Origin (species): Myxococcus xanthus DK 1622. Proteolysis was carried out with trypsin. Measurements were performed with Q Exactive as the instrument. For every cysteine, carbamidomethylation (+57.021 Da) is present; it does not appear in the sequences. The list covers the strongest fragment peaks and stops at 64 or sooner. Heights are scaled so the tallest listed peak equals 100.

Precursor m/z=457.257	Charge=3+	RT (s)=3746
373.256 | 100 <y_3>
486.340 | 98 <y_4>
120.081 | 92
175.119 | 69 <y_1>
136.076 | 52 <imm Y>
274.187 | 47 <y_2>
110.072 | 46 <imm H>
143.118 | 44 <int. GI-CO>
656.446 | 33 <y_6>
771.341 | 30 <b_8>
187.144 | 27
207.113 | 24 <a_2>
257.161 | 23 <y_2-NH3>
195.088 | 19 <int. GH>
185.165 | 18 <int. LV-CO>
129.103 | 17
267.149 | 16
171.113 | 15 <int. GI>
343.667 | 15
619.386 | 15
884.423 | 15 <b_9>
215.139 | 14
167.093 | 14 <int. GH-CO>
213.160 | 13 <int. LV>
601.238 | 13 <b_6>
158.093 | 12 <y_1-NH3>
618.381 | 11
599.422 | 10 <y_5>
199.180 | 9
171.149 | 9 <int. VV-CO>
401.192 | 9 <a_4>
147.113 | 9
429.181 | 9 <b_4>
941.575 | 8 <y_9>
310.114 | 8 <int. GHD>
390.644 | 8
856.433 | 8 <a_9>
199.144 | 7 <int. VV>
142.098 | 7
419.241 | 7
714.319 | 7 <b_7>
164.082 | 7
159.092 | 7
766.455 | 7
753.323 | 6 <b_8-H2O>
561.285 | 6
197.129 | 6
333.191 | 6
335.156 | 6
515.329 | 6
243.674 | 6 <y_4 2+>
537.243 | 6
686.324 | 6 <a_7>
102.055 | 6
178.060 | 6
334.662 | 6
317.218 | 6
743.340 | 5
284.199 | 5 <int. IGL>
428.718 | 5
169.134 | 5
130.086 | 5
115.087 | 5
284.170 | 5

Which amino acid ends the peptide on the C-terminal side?
R, arginine.

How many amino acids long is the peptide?
13 residues long.

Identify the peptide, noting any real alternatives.
AYGHDGIGLLVVR (0.99)

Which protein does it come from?
Non-haem dioxygenase N-terminal domain-containing protein (MXAN_7307, Q1CW03), residues 129 to 141.